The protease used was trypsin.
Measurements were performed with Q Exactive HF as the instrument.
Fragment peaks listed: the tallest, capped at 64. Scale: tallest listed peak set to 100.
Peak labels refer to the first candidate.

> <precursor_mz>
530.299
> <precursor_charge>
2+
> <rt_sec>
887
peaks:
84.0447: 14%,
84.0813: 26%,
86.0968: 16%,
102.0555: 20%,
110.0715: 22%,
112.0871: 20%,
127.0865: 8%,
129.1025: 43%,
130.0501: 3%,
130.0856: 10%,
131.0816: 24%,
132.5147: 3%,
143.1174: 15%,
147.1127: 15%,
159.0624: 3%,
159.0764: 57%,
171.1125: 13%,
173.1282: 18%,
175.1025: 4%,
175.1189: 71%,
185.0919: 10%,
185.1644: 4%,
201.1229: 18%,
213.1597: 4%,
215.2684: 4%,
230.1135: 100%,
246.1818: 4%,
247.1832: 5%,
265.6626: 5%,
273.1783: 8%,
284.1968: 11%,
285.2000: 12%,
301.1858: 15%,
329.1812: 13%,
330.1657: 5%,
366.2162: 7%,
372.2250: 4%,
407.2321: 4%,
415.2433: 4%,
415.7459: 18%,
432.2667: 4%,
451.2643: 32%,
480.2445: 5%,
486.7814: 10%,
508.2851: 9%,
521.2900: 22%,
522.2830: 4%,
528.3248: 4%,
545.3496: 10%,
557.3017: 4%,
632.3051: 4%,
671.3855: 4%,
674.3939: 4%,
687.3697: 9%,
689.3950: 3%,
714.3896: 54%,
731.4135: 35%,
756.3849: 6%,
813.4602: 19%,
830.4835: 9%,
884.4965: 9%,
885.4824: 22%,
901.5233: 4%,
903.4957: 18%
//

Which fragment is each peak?
y1 +R 175.1189, y3 +TR 432.2667, y4 +I 545.3496, y5 +E 674.3939, y6 +G 731.4135, y6²⁺ 366.2162, y7 +V 830.4835, y7²⁺ 415.7459, y8 +A 901.5233, y8²⁺ 451.2643, y9²⁺ +A 486.7814, b2 +SA 159.0764, b3 +A 230.1135, b4 +V 329.1812, b9 885.4824, y3-NH3 415.2433, y4-NH3 528.3248, y6-NH3 714.3896, y7-NH3 813.4602, y7-NH3²⁺ 407.2321, y8-NH3 884.4965, a2 131.0816, a4 301.1858, parent-H2O²⁺ 521.2900, internal AV-CO 143.1174, internal AV 171.1125, E-H2O immonium 84.0447, L/I immonium 86.0968, E immonium 102.0555, R-NH3 immonium 112.0871

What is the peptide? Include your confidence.
SAAVGEITRR, probability 99%

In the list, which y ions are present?
y1, y3, y4, y5, y6, y7, y8 and y9.

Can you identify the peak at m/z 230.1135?
The m/z 230.1135 peak is b3, meaning the first 3 residues (SAA), charge 1+.

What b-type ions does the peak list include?
b2, b3, b4 and b9.

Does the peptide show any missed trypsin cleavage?
1, on the C-terminal side of R9.